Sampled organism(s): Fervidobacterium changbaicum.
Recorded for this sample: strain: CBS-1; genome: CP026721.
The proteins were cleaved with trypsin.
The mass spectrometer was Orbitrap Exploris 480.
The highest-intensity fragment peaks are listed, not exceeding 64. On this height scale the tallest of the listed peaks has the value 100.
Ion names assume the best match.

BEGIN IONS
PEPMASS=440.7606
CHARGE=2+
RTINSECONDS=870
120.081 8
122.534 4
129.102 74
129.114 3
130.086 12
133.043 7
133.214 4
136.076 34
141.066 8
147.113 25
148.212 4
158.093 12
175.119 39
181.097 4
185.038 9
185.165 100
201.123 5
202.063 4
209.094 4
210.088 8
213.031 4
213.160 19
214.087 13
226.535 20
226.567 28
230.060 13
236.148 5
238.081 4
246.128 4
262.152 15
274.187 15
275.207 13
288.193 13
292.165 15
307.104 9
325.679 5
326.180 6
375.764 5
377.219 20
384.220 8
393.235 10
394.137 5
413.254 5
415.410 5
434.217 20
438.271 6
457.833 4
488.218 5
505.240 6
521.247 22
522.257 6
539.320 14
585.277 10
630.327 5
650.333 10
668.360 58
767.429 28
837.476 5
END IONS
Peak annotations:
y1-H2O: 129.102
y1-NH3: 130.086
immonium Y: 136.076
y1: 147.113
a2: 185.165
b2: 213.160
y2: 275.207
y5-H2O^2: 325.679
y6^2: 384.220
y3: 438.271
ETYK internal: 522.257
y4: 539.320
y5: 668.360
y6: 767.429
Call: LVETYKK (low); or IVETYKK (low)
The sequence fits with Ile and with Leu.
Precursor neutral mass: 879.507 Da